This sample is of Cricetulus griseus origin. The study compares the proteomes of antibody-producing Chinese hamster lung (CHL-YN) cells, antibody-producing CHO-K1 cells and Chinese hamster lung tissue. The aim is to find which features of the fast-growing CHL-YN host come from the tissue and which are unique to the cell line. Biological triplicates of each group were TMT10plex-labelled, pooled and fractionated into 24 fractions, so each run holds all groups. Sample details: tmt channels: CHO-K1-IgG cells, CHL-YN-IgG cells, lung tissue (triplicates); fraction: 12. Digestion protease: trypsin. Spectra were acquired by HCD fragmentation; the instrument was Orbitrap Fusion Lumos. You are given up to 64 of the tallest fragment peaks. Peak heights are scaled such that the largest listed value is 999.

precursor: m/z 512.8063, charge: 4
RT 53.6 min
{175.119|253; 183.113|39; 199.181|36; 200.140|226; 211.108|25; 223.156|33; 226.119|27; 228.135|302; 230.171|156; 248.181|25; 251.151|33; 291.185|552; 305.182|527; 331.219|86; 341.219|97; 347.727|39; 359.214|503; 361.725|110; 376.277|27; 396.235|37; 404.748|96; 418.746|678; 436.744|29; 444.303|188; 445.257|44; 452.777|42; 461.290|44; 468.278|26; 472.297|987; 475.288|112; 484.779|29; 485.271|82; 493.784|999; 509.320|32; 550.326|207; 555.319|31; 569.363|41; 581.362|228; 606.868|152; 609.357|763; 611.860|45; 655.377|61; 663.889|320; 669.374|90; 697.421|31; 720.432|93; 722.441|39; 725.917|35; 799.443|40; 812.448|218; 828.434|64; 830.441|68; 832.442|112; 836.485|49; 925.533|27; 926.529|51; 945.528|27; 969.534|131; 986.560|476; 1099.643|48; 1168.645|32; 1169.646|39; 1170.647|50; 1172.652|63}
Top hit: (+229.16)-ELHINIIPNK(+229.16)QDR (prob. 50%) / (+229.16)-ELHINLIPNK(+229.16)QDR (prob. 50%)
The I/L forms fit the peaks equally well.
Fragment annotation (best match):
493.784  y6^2
472.297  b2
609.357  b3
418.746  b5^2
305.182  b3^2
359.214  b1
986.560  y6
663.889  y9^2
228.135  internal IN
175.119  y1
581.362  a3
200.140  internal IN-CO
812.448  internal PNK(+229.16)QD
550.326  y7^2
444.303  a2
230.171  intact tag
606.868  y8^2
969.534  y6-NH3
475.288  b6^2
361.725  b4^2
341.219  internal INI
720.432  y10^2
331.219  a1
485.271  y6-NH3^2
655.377  y9-NH3^2
836.485  b5
1099.643  y7
445.257  y5^2
569.363  internal PNK(+229.16)
722.441  b4
223.156  internal LH-CO
251.151  internal LH
697.421  internal PNK(+229.16)Q
436.744  y5-NH3^2
484.779  y6-H2O^2